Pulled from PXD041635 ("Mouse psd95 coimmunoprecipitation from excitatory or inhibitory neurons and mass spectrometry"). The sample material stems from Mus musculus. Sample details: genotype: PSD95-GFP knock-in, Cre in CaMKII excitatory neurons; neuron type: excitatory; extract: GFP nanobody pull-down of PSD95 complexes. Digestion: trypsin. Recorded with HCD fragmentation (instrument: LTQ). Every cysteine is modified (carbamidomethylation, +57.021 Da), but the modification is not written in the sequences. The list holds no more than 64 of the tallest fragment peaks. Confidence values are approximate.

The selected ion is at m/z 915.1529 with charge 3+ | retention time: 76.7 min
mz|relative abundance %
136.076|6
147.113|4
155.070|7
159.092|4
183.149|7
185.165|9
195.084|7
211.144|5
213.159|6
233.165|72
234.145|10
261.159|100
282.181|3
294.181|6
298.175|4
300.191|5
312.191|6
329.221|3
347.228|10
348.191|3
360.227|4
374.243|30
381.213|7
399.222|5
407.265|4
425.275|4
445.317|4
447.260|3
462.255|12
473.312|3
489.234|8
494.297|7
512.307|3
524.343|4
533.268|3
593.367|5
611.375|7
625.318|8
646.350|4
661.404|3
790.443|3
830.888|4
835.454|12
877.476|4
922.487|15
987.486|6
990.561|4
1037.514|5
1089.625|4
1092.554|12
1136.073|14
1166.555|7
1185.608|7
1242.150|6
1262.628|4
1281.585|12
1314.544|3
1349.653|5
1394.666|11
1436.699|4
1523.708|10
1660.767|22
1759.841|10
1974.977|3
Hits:
  IFLVSPITIVHEIDEDSPLYDLSK | 99%
Monoisotopic mass: 2742.4368 Da; Mass error: +0.0 ppm; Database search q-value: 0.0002
Peak annotations: 261.16: b2, 233.17: a2, 374.24: b3, 1660.77: y14, 922.49: y8, 1136.07: y20++, 835.45: y7, 1092.55: y19++, 1281.59: y11, 462.26: y4, 1394.67: y12, 1759.84: y15, 347.23: y3, 1523.71: y13, 234.15: y2, 185.17: internal-LV-CO, 489.23: internal-PLYD, 625.32: y5, 1166.56: y10, 183.15: internal-PI-CO, 1185.61: y21++, 213.16: internal-LV, 294.18: internal-PIT-H2O, 136.08: imm Y, 987.49: y17++, 1242.15: y22++, 312.19: internal-PIT, 399.22: internal-SPIT, 1037.51: y9, 300.19: internal-LVS, 211.14: internal-PI, 425.28: internal-PITI, 524.34: internal-PITIV, 298.18: internal-SPI, 147.11: y1, 360.23: internal-FLV, 830.89: y14++, 445.32: a4, 329.22: y3-H2O, 473.31: b4, 661.40: internal-PITIVH, 282.18: internal-LVS-H2O, 447.26: internal-FLVS